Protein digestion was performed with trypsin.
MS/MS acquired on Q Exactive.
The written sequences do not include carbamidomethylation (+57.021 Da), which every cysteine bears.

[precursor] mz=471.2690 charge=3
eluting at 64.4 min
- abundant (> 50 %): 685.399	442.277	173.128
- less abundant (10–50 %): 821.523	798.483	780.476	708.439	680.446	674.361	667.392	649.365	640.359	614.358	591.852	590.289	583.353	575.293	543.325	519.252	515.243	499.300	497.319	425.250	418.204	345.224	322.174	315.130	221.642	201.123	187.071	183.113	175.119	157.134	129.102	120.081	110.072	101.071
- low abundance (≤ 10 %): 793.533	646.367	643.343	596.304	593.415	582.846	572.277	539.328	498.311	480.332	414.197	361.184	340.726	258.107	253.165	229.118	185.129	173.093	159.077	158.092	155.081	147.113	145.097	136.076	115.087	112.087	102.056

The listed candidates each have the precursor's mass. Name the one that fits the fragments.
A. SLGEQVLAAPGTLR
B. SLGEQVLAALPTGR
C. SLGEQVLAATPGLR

C, that is, SLGEQVLAATPGLR.

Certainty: almost certain, 99%
What each peak is: y1+ = 175.119; y3+ = 345.224; y4+ = 442.277; y4++ = 221.642; y5+ = 543.325; y6+ = 614.358; y7+ = 685.399; y8+ = 798.483; b2+ = 201.123; b5+ = 515.243; y1-NH3+ = 158.092; y4-NH3+ = 425.250; y7-H2O+ = 667.392; y8-H2O+ = 780.476; b2-H2O+ = 183.113; b6-H2O+ = 596.304; a2+ = 173.128; int(AT-CO) = 145.097; int(PG) = 155.081; int(LA-CO) = 157.134; int(GE-CO) = 159.077; int(AT) = 173.093; int(LA) = 185.129; int(GE) = 187.071; int(EQ) = 258.107; int(GEQ) = 315.130; int(GEQV) = 414.197; imm(Q) = 101.071; imm(E) = 102.056; imm(R-NH3) = 112.087